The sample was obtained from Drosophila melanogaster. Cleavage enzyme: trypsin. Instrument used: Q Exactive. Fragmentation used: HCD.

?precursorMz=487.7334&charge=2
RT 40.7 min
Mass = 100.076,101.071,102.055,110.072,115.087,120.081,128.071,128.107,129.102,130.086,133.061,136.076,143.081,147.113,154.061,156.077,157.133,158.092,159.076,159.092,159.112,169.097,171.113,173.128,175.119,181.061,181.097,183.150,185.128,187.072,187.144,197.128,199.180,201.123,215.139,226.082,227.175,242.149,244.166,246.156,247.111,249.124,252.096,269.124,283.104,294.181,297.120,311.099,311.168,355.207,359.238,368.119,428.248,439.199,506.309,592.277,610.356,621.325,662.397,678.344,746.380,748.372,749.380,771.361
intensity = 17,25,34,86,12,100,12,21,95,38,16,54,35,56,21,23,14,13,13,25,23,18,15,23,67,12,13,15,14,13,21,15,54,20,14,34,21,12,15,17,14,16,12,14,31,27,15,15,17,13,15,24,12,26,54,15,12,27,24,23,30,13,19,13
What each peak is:
147.113: y1 +K
294.181: y2 +F
621.325: y5 +PTE
311.168: y5(2+)
678.344: y6 +G
749.380: y7 +A
226.082: b2 +(-17.03)-QN
297.120: b3 +A
129.102: y1-H2O
130.086: y1-NH3
269.124: a3
101.071: imm Q
102.055: imm E
120.081: imm F
Ranked matches:
1. (-17.03)-QNAGPTEFK - very high
Mods: cyclisation to pyroglutamate on the N-terminus; Chemical formula: C43H63N11O15; Mass error: +1.8 ppm; Share of listed intensity explained: 32%; Neutral mass: 973.452 Da; Order not shown by the fragments: Q1-N2, P5-E7